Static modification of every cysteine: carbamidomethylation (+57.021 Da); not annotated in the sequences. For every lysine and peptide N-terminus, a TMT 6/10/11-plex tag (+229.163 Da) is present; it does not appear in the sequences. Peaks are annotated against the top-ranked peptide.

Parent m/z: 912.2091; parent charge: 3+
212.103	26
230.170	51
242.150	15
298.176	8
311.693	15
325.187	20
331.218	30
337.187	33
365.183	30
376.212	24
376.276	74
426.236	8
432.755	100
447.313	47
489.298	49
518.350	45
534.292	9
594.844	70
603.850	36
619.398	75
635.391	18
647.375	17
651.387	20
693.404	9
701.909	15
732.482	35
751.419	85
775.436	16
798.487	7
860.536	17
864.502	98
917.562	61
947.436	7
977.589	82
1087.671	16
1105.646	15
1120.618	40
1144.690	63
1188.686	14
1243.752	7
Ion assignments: y1 +K = 376.276; y2 +A = 447.313; y3 +A = 518.350; y4 +T = 619.398; y5 +L = 732.482; y6 +Q = 860.536; y7 +G = 917.562; y9 +GI = 1087.671; y10 +G = 1144.690; y11 +V = 1243.752; b1 +T = 331.218; b5 = 751.419; b6 +L = 864.502; b7 +L = 977.589; b8 +Q = 1105.646; b9-H2O = 1188.686; internal LQ = 242.150; internal PPPEL = 534.292; internal PPPELL = 647.375; intact tag = 230.170
Peptide: TPPPELLQTLTAVGGIGQLTAAK (near certain, 99%)
Mods: only the fixed ones | Theoretical neutral mass: 2733.6046 Da | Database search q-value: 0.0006 | Protein match: Huntingtin (HTT, P42858) | Position in protein: 386-408 | Species: Homo sapiens | Order not fixed by the main ion series: P2-E5, T9-A12, G15-I16

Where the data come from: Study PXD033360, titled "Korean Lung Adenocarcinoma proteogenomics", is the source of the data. Sample: Homo sapiens. Sample conditions: material: lung tissue; clinical group: never-smoker lung adenocarcinoma without EGFR or ALK alteration; extract: tryptic peptides, high-pH reversed-phase fraction, global proteome; fraction: 23. Digestion protease: trypsin. The mass spectrometer used was Q Exactive, with HCD as the fragmentation method.